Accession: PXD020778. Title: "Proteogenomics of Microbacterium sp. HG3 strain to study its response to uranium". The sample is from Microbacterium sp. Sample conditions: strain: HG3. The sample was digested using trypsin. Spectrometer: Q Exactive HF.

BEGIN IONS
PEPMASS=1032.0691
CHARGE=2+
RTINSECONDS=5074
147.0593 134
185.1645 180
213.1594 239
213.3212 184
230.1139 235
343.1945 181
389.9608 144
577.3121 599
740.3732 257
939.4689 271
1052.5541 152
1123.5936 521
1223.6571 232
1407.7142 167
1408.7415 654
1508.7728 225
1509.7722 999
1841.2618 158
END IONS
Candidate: VLTQLTGQVALAQYPSFAR [good]
Modifications: none | Molecular formula: C94H151N25O27 | Calculated mass: 2062.1211 Da | Mass error: +1.2 ppm | Explained intensity: 51% | Protein match: Heat-inducible transcription repressor HrcA (hrcA, A0AAJ5VDX5) | Protein positions: 112-130 | Order not shown by the fragments: V1-L2, T3-L5, G7-V9, A12-Q13, P15-R19
Matched peaks:
| m/z | ion |
|---|---|
| 577.3121 | y5 |
| 740.3732 | y6 |
| 939.4689 | y8 |
| 1052.5541 | y9 |
| 1123.5936 | y10 |
| 1407.7142 | y13 |
| 1508.7728 | y14 |
| 213.1594 | b2 |
| 185.1645 | a2 |
| 230.1139 | internal TQ |